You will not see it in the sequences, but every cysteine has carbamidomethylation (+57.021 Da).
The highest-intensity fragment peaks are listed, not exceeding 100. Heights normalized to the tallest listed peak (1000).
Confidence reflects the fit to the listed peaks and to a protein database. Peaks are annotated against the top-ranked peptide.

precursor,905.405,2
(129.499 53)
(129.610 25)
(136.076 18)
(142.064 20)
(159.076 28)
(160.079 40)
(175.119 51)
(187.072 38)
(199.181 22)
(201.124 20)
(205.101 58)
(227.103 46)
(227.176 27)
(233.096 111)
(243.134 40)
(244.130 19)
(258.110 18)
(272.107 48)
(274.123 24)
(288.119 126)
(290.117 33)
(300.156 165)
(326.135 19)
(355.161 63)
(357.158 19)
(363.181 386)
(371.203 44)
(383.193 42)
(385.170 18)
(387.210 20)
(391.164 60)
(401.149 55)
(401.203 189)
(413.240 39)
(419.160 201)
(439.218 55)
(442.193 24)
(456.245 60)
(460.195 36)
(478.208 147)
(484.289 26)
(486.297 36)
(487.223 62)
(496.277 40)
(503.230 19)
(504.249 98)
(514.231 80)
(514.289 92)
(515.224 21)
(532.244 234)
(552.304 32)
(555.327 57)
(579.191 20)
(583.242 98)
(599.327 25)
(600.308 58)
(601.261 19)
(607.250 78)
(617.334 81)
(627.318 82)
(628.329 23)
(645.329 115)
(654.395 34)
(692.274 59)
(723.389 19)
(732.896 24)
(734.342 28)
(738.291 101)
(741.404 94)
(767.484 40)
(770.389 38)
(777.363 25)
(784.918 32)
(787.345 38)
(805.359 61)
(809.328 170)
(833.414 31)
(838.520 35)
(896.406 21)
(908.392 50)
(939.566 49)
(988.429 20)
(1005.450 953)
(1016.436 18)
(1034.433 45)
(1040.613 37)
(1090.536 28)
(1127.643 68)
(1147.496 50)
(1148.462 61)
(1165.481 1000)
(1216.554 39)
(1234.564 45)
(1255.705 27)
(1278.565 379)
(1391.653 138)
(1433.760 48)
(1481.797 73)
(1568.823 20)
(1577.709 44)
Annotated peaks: 159.076 -> internal TG, 175.119 -> y1+, 187.072 -> internal GE, 199.181 -> internal LI-CO, 205.101 -> a2+, 227.176 -> internal LI, 233.096 -> b2+, 243.134 -> internal EL, 272.107 -> b3-H2O+, 274.123 -> internal IC, 288.119 -> internal TGE, 290.117 -> b3+, 300.156 -> internal GEL, 357.158 -> internal CPV, 363.181 -> y3+, 391.164 -> a4+, 401.149 -> b4-H2O+, 401.203 -> internal TGEL, 413.240 -> internal GELI, 419.160 -> b4+, 460.195 -> y4-H2O+, 478.208 -> y4+, 503.230 -> y9++, 504.249 -> a5+, 514.231 -> b5-H2O+, 532.244 -> b5+, 583.242 -> y10++, 607.250 -> y5+, 617.334 -> a6+, 627.318 -> b6-H2O+, 645.329 -> b6+, 738.291 -> y6+, 777.363 -> a7+, 787.345 -> b7-H2O+, 805.359 -> b7+, 809.328 -> y7+, 896.406 -> p-H2O++, 908.392 -> y8+, 988.429 -> y9-NH3+, 1005.450 -> y9+, 1148.462 -> y10-NH3+, 1165.481 -> y10+, 1278.565 -> y11+, 1391.653 -> y12+, 1577.709 -> y14+
Best candidate: MTGELICPVAMEN(+0.98)GMR (near certain)
PTMs: deamidation on N13 | Formula: C73H124N20O25S4 | Calculated monoisotopic mass: 1808.7929 Da | Intensity explained: 74% | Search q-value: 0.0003 | Neutral mass: 1808.795 Da

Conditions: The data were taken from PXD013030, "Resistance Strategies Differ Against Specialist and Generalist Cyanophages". The digestion used trypsin. The measurements used Q Exactive as the mass spectrometer and HCD for fragmentation.